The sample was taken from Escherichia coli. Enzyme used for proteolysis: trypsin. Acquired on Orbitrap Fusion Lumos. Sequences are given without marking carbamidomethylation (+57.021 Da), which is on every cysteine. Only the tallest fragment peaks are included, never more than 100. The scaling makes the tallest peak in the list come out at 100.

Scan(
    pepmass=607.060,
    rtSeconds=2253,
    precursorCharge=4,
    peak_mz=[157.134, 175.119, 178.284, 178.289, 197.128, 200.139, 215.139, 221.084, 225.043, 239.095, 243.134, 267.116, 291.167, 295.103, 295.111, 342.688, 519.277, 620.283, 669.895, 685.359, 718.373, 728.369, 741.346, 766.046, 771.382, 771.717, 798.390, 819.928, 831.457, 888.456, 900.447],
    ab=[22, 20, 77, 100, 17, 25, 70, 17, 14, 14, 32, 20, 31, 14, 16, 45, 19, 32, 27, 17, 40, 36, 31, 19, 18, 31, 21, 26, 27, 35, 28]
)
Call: LEMYLHEAQTHQLLAQLDSGK, fairly high
Chemical formula: C106H169N29O34S
Monoisotopic mass: 2424.2107 Da
Matched intensity: 42%
Bonds covered: 9 of 20
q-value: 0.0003
Source protein: Hydrogen peroxide-inducible genes activator (oxyR, P0ACQ6)
Position in protein: 120-140
Observed mass: 2424.211 Da
Annotated peaks: 215.139 = a2, 718.373 = y7, 728.369 = y19+++, 888.456 = y16++, 243.134 = b2, 291.167 = y3, 741.346 = b12++, 771.717 = y20+++ isotope, 831.457 = y8, 819.928 = y15++, 519.277 = y5, 771.382 = y20+++